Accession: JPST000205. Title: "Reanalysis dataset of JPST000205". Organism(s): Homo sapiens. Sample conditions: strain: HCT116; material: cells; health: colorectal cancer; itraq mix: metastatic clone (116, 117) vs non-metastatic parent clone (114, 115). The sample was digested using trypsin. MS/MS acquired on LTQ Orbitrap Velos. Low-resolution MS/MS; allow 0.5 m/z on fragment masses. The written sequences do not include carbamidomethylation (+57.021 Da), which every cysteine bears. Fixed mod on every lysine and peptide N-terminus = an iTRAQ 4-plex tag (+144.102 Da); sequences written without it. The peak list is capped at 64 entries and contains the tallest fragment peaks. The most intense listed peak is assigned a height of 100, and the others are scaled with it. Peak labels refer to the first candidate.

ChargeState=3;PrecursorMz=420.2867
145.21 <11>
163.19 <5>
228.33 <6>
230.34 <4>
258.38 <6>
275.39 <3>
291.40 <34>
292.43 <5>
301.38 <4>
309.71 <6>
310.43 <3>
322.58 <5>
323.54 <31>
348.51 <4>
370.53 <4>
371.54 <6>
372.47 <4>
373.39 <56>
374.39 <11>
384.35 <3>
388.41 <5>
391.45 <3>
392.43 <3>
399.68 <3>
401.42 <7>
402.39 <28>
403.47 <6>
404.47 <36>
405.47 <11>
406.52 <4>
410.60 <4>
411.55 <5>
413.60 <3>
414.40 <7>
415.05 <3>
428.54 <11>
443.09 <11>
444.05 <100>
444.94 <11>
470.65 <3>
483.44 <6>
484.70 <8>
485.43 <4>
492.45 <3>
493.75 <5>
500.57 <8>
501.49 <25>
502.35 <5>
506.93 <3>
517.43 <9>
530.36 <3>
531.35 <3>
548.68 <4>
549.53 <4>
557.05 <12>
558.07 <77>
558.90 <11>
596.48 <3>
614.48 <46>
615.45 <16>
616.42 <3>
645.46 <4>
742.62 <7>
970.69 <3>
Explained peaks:
- a1, 230.34
- b1, 258.38
- y1, 291.40
- b3++, 323.54
- b2, 373.39
- b2 13C, 374.39
- y2, 404.47
- y2 13C, 405.47
- b5++, 428.54
- y5++, 444.05
- y3-NH3, 500.57
- y6++, 501.49
- y3, 517.43
- y4, 614.48
- y4 13C, 615.45
- b3, 645.46
- b4, 742.62
Proposed peptides:
- IDKPILK | probable
- LDKPLLK | unlikely
These differ only by I and L, which have the same mass.
Calculated monoisotopic mass: 1257.8386 Da; Share of listed intensity explained: 56%; Cleavages seen: 6 of 6; Precursor neutral mass: 1257.838 Da